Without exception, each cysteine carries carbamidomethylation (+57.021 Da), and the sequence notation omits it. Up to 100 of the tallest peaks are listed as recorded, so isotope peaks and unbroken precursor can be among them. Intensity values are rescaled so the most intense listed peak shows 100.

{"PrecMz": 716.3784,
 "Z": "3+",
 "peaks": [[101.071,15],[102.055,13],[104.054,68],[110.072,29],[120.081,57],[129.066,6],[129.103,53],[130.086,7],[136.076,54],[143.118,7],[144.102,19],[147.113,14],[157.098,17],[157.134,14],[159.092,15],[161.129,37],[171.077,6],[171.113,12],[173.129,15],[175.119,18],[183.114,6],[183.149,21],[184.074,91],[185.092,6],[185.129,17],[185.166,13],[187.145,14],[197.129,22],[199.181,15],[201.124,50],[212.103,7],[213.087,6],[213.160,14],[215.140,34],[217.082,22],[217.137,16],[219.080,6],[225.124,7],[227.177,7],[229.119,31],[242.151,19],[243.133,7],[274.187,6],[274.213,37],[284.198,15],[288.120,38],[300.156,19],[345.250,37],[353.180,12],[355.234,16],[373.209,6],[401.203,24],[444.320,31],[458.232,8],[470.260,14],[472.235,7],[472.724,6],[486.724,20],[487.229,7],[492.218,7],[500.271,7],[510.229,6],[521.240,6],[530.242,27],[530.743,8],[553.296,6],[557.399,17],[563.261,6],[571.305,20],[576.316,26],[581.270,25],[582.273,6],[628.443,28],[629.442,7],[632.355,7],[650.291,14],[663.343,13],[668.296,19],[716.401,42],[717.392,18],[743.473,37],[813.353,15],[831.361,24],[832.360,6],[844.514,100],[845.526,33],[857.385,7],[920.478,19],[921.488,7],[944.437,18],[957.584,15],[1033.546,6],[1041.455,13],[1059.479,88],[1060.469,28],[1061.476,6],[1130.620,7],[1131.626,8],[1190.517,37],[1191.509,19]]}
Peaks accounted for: none
First choice: no reliable match

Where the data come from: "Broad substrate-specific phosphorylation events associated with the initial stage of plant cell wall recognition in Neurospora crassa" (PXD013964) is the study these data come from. In terms of species, the sample is from Neurospora crassa. Experimental condition: strain: FGSC 2489; genotype: wild type; medium: Vogel's salts, pre-grown on 2% sucrose; treatment: D-galacturonic acid + L-rhamnose; dose: 1 mM each; time: 2 minute. The digest was prepared with trypsin. Spectra were acquired on Q Exactive.